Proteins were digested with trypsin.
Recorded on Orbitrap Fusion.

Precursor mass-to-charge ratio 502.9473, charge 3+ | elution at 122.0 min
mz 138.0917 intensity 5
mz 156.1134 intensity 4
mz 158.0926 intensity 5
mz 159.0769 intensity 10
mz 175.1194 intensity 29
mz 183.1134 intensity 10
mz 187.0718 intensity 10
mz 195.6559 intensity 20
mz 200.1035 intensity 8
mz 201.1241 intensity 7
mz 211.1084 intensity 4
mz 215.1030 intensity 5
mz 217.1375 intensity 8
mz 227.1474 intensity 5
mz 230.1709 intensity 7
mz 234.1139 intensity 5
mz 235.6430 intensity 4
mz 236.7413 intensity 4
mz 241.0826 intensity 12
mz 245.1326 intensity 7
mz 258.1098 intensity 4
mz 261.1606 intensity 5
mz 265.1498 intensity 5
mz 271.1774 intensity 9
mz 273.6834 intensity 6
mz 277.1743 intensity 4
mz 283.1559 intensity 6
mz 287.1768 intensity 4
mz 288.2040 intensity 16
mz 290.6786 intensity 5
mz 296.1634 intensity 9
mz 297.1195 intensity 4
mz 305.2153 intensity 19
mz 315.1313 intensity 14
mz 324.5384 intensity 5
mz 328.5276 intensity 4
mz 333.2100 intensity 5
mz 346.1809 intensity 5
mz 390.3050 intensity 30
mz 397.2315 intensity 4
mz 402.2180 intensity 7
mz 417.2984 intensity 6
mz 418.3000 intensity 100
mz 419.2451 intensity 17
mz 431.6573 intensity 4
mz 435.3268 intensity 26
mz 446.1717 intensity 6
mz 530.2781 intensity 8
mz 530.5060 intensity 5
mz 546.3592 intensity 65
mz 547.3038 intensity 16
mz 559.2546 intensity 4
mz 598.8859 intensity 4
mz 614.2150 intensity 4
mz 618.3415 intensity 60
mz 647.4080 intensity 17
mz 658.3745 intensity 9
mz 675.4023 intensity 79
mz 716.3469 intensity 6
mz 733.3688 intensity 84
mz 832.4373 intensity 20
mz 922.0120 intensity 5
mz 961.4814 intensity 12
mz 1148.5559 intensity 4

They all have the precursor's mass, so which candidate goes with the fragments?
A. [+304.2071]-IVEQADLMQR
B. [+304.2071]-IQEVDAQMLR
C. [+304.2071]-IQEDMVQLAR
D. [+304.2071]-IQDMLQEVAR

[+304.2071]-IQEVDAQMLR (B). Matches (b and y ions) = 4 for A, 11 for B, 6 for C and 4 for D.

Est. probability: 99%
Annotation:
y1-NH3 158.0926
int(DA-CO) 159.0769
y1 175.1194
int(DA) 187.0718
int(AQ) 200.1035
int(VD) 215.1030
int(ML-CO) 217.1375
int(ML) 245.1326
int(QE) 258.1098
y2-NH3 271.1774
y2 288.2040
intact tag 305.2153
int(DAQ) 315.1313
a1 390.3050
y3-NH3 402.2180
b1 418.3000
y3 419.2451
int(DAQM) 446.1717
y4-NH3 530.2781
b2 546.3592
y4 547.3038
y5 618.3415
a3 647.4080
b3-NH3 658.3745
b3 675.4023
y6-NH3 716.3469
y6 733.3688
y7 832.4373
y8 961.4814